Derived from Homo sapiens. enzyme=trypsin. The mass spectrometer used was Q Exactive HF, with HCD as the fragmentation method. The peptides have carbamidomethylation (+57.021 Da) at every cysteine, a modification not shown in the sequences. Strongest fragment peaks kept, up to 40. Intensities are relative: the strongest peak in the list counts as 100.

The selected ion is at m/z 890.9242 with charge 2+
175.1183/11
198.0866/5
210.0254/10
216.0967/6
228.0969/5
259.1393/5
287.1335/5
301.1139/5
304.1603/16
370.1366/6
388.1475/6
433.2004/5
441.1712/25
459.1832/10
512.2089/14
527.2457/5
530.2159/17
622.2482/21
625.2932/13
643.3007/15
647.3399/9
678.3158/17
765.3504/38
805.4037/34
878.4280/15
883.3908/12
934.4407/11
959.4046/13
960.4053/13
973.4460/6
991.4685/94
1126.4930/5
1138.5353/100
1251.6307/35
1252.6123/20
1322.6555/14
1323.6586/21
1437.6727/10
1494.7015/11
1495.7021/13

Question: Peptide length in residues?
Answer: 18 amino acid residues.

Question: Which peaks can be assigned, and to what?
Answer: 175.1183 (y1); 198.0866 (b3-18); 216.0967 (b3); 259.1393 (a4); 287.1335 (b4); 301.1139 (int GAGD); 304.1603 (y2); 433.2004 (y3); 441.1712 (b6-18); 459.1832 (b6); 512.2089 (b7-18); 530.2159 (b7); 625.2932 (b8-18); 643.3007 (b8); 647.3399 (y5); 805.4037 (y7); 934.4407 (y8); 973.4460 (y9-18); 991.4685 (y9); 1138.5353 (y10); 1251.6307 (y11); 1322.6555 (y12); 1323.6586 (y12 13C); 1437.6727 (y13); 1494.7015 (y14); 1495.7021 (y14 13C)

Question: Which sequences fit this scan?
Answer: {"ASGAGDALFGEGTTLEER": "99%"}

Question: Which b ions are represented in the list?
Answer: b3, b4, b6, b7 and b8.

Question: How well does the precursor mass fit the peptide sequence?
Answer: We calculate m/z 890.9210, so the error is +3.6 ppm.

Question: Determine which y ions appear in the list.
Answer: y1, y2, y3, y5, y7, y8, y9, y10, y11, y12, y13 and y14.